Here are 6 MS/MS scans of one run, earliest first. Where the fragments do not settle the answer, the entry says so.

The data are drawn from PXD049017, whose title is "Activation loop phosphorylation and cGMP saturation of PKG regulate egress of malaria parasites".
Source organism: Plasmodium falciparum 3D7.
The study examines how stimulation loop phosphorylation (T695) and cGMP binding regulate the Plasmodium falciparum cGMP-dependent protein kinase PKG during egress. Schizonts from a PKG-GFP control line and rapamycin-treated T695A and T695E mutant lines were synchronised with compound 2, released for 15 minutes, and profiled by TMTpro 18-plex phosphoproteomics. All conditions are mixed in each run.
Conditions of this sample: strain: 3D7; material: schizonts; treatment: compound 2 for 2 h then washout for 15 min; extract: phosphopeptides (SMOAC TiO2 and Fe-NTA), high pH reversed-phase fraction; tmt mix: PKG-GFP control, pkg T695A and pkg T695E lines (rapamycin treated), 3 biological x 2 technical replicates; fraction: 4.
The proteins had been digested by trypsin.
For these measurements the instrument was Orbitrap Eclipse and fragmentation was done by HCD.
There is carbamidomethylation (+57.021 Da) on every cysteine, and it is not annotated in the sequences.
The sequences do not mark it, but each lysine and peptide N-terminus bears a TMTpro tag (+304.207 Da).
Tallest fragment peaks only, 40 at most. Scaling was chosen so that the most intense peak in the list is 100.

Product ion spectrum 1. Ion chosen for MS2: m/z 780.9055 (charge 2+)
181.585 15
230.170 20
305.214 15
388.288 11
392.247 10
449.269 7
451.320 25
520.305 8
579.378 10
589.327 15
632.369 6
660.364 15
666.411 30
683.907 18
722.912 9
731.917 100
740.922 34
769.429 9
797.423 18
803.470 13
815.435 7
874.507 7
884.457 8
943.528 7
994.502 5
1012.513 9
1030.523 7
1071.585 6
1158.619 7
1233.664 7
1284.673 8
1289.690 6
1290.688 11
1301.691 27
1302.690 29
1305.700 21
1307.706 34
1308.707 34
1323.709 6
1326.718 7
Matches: {"SGAS[Phospho]AHSQK": 0.99}
Error: +0.7 ppm
Bonds covered: 8 of 8
Taxon: Plasmodium falciparum
Measured neutral mass: 1559.796 Da
Labelled peaks:
181.585 15 ?
230.170 20 ?
305.214 15 whole tag
388.288 11 ?
392.247 10 b1
449.269 7 b2
451.320 25 y1
520.305 8 b3
579.378 10 y2
589.327 15 b4-H3PO4
632.369 6 ?
660.364 15 b5-H3PO4
666.411 30 y3
683.907 18 ?
722.912 9 ?
731.917 100 parent-H3PO4++
740.922 34 ?
769.429 9 ?
797.423 18 b6-H3PO4
803.470 13 y4
815.435 7 ?
874.507 7 y5
884.457 8 b7-H3PO4
943.528 7 y6-H3PO4
994.502 5 ?
1012.513 9 b8-H3PO4
1030.523 7 ?
1071.585 6 y8-H3PO4
1158.619 7 ?
1233.664 7 ?
1284.673 8 ?
1289.690 6 ?
1290.688 11 ?
1301.691 27 ?
1302.690 29 ?
1305.700 21 ?
1307.706 34 ?
1308.707 34 ?
1323.709 6 ?
1326.718 7 ?

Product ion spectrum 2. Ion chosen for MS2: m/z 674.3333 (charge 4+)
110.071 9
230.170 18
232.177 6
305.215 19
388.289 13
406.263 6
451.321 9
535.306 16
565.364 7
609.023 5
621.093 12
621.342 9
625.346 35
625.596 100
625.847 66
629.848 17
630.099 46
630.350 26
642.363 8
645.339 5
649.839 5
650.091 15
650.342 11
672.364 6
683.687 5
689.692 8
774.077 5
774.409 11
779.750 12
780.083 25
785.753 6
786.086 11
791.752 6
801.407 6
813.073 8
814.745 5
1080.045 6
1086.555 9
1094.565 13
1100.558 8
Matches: {"TEHES[Phospho]YNRKES[Phospho]NK": 0.45, "TEHES[Phospho]Y[Phospho]NRKESNK": 0.20, "TEHESY[Phospho]NRKES[Phospho]NK": 0.20}
Same sequence; the site is what is uncertain.
Taxon: Plasmodium falciparum
Measured neutral mass: 2693.304 Da
Labelled peaks (first sequence):
110.071 9 Imm-H
230.170 18 ?
232.177 6 ?
305.215 19 whole tag
388.289 13 ?
406.263 6 b1
451.321 9 y1
535.306 16 b2
565.364 7 y2
609.023 5 ?
621.093 12 ?
621.342 9 ?
625.346 35 ?
625.596 100 ?
625.847 66 ?
629.848 17 ?
630.099 46 ?
630.350 26 ?
642.363 8 ?
645.339 5 ?
649.839 5 parent-H3PO4++++
650.091 15 parent-H3PO4++++ M+1
650.342 11 parent-H3PO4++++ M+2
672.364 6 b3
683.687 5 ?
689.692 8 ?
774.077 5 ?
774.409 11 ?
779.750 12 ?
780.083 25 ?
785.753 6 ?
786.086 11 ?
791.752 6 ?
801.407 6 b4
813.073 8 ?
814.745 5 ?
1080.045 6 ?
1086.555 9 ?
1094.565 13 ?
1100.558 8 ?

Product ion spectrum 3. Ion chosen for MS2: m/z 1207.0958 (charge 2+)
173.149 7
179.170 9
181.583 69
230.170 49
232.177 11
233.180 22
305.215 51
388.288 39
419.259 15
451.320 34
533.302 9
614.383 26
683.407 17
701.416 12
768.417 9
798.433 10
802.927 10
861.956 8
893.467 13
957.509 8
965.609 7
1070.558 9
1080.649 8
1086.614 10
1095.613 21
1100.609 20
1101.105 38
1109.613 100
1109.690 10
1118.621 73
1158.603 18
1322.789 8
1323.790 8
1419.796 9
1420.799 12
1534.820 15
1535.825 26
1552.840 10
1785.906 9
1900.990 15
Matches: {"NNKNS[Phospho]RDDS[Phospho]YK": 0.99}
Error: +4.7 ppm
Bonds covered: 5 of 10
Taxon: Plasmodium falciparum
Measured neutral mass: 2412.177 Da
Labelled peaks:
173.149 7 ?
179.170 9 ?
181.583 69 ?
230.170 49 ?
232.177 11 ?
233.180 22 ?
305.215 51 whole tag
388.288 39 ?
419.259 15 b1
451.320 34 y1
533.302 9 b2
614.383 26 y2
683.407 17 y3-H3PO4
701.416 12 ?
768.417 9 ?
798.433 10 y4-H3PO4
802.927 10 ?
861.956 8 ?
893.467 13 ?
957.509 8 ?
965.609 7 b3
1070.558 9 ?
1080.649 8 ?
1086.614 10 ?
1095.613 21 ?
1100.609 20 ?
1101.105 38 ?
1109.613 100 ?
1109.690 10 ?
1118.621 73 ?
1158.603 18 ?
1322.789 8 ?
1323.790 8 ?
1419.796 9 b7-H3PO4
1420.799 12 b7-H3PO4 M+1
1534.820 15 b8-H3PO4
1535.825 26 b8-H3PO4 M+1
1552.840 10 ?
1785.906 9 ?
1900.990 15 ?

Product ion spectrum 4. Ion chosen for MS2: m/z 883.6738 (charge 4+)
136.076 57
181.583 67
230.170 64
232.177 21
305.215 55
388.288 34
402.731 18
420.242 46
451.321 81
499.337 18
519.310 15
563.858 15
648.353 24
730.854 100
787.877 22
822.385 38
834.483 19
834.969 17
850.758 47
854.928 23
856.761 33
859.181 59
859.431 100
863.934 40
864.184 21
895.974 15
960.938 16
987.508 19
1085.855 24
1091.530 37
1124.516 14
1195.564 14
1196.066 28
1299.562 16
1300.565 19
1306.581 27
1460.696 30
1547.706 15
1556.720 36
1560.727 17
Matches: {"DVERNTYYDNS[Phospho]YNEEEENKK": 0.99}
Error: +0.0 ppm
Bonds covered: 10 of 19
Taxon: Plasmodium falciparum
Measured neutral mass: 3530.666 Da
Labelled peaks:
136.076 57 Imm-Y
181.583 67 ?
230.170 64 ?
232.177 21 ?
305.215 55 whole tag
388.288 34 ?
402.731 18 b4++
420.242 46 b1
451.321 81 y1
499.337 18 y3++
519.310 15 b2
563.858 15 y4++
648.353 24 b3
730.854 100 b9++
787.877 22 b10++
822.385 38 b11-H3PO4++
834.483 19 ?
834.969 17 ?
850.758 47 ?
854.928 23 ?
856.761 33 ?
859.181 59 parent-H3PO4++++
859.431 100 parent-H3PO4++++ M+1
863.934 40 ?
864.184 21 ?
895.974 15 y9++
960.938 16 b13-H3PO4++
987.508 19 y11-H3PO4++
1085.855 24 ?
1091.530 37 ?
1124.516 14 ?
1195.564 14 ?
1196.066 28 ?
1299.562 16 ?
1300.565 19 ?
1306.581 27 ?
1460.696 30 b9
1547.706 15 ?
1556.720 36 y19++
1560.727 17 ?

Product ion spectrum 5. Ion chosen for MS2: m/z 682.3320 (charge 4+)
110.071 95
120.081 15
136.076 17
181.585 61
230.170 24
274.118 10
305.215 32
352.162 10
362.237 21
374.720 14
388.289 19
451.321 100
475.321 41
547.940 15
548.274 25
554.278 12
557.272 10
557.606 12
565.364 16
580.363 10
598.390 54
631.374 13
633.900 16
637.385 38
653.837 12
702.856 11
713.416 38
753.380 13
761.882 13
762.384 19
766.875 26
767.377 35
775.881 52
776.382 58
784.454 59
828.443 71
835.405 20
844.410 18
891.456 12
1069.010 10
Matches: {"GLSS[Phospho]YDNNRQEHIDDFK": 0.55, "GLS[Phospho]SYDNNRQEHIDDFK": 0.45}
Same sequence; the site is what is uncertain.
Taxon: Plasmodium falciparum
Measured neutral mass: 2725.299 Da
Labelled peaks (first sequence):
110.071 95 Imm-H
120.081 15 Imm-F
136.076 17 Imm-Y
181.585 61 ?
230.170 24 ?
274.118 10 ?
305.215 32 whole tag
352.162 10 ?
362.237 21 b1
374.720 14 ?
388.289 19 ?
451.321 100 y1
475.321 41 b2
547.940 15 ?
548.274 25 ?
554.278 12 ?
557.272 10 ?
557.606 12 ?
565.364 16 ?
580.363 10 ?
598.390 54 y2
631.374 13 b4-H3PO4
633.900 16 ?
637.385 38 ?
653.837 12 ?
702.856 11 ?
713.416 38 y3
753.380 13 ?
761.882 13 ?
762.384 19 ?
766.875 26 ?
767.377 35 ?
775.881 52 b11-H3PO4++
776.382 58 b11-H3PO4++ M+1
784.454 59 ?
828.443 71 y4
835.405 20 ?
844.410 18 b12-H3PO4++
891.456 12 ?
1069.010 10 ?

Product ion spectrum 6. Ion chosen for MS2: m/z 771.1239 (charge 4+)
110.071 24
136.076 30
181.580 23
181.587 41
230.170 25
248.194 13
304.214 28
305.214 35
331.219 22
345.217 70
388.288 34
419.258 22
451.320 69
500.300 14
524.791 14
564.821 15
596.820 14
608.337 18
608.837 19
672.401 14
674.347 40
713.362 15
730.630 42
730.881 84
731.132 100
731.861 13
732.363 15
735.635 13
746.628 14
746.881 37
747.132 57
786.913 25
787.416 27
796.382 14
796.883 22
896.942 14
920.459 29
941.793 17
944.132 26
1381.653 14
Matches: {"RLDM[Oxidation]LNESLEDTES[Phospho]YYDRK": 0.50, "RLDM[Oxidation]LNESLEDT[Phospho]ESYYDRK": 0.40}
Same sequence; the site is what is uncertain.
Taxon: Plasmodium falciparum
Measured neutral mass: 3080.466 Da
Labelled peaks (first sequence):
110.071 24 ?
136.076 30 Imm-Y
181.580 23 ?
181.587 41 ?
230.170 25 ?
248.194 13 ?
304.214 28 y2++
305.214 35 whole tag
331.219 22 ?
345.217 70 b3++
388.288 34 ?
419.258 22 ?
451.320 69 y1
500.300 14 ?
524.791 14 y5++
564.821 15 ?
596.820 14 b7++
608.337 18 ?
608.837 19 ?
672.401 14 b3-NH3
674.347 40 y8-H3PO4++
713.362 15 ?
730.630 42 ?
730.881 84 ?
731.132 100 ?
731.861 13 y9-H3PO4++
732.363 15 y9-H3PO4++ M+1
735.635 13 ?
746.628 14 parent-H3PO4++++
746.881 37 parent-H3PO4++++ M+1
747.132 57 parent-H3PO4++++ M+2
786.913 25 ?
787.416 27 ?
796.382 14 y10-H3PO4++
796.883 22 y10-H3PO4++ M+1
896.942 14 ?
920.459 29 ?
941.793 17 ?
944.132 26 ?
1381.653 14 ?